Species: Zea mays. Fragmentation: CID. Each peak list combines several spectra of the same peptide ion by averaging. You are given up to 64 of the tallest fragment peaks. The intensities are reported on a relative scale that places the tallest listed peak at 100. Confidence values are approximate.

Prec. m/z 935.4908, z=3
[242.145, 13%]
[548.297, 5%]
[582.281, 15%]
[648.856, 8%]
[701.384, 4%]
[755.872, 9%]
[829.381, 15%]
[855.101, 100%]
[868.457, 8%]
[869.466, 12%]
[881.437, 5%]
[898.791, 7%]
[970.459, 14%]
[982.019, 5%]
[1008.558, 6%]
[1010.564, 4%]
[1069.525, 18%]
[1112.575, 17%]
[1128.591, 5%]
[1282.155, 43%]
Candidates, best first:
1. IQPDQPYQVPSSAVLSSPTSLPSHLR, weak
Fragment ions: 855.101 [y24^3+]; 1282.155 [y24^2+]; 1069.525 [b9]; 582.281 [b5]; 970.459 [b8]; 242.145 [b2]; 868.457 [y17^2+]; 982.019 [y19^2+]